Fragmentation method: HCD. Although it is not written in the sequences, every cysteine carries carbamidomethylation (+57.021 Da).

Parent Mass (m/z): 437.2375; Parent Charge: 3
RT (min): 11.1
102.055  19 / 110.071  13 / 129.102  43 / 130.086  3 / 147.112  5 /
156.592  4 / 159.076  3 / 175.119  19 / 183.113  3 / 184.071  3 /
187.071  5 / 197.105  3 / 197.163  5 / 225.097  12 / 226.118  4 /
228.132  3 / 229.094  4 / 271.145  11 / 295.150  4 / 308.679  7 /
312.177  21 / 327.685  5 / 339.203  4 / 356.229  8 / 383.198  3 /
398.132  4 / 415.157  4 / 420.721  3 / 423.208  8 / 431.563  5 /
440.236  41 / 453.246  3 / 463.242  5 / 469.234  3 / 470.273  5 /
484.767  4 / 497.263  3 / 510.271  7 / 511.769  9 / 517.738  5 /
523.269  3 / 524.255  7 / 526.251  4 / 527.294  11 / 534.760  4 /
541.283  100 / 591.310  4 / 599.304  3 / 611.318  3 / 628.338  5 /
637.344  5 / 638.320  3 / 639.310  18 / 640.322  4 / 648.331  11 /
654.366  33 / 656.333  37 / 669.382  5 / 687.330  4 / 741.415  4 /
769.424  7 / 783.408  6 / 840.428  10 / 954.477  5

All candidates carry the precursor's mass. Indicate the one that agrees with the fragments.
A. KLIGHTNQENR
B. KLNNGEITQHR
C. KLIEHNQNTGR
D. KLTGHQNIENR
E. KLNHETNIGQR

Chosen: B (KLNNGEITQHR).

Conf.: confident, 99%
Matched peaks:
* 102.06 = Imm-E
* 110.07 = Imm-H
* 156.59 = y2++
* 159.08 = int GE-CO
* 175.12 = y1+
* 187.07 = int GE
* 228.13 = int LN
* 229.09 = int NN
* 271.15 = y4++
* 295.15 = y2-NH3+
* 312.18 = y2+
* 327.69 = y5++
* 339.20 = b3-NH3+
* 356.23 = b3+
* 383.20 = y6-H2O++
* 415.16 = int NNGE
* 420.72 = y7++
* 423.21 = y3-NH3+
* 431.56 = prec-NH3+++
* 440.24 = y3+
* 453.25 = b4-NH3+
* 469.23 = y8-NH3++
* 470.27 = b4+
* 510.27 = b5-NH3+
* 523.27 = y4-H2O+
* 524.26 = y4-NH3+
* 526.25 = y9-NH3++
* 527.29 = b5+
* 534.76 = y9++
* 541.28 = y4+
* 591.31 = y10++
* 628.34 = a6+
* 637.34 = y5-NH3+
* 638.32 = b6-H2O+
* 639.31 = b6-NH3+
* 654.37 = y5+
* 656.33 = b6+
* 769.42 = b7+
* 783.41 = y6+
* 840.43 = y7+
* 954.48 = y8+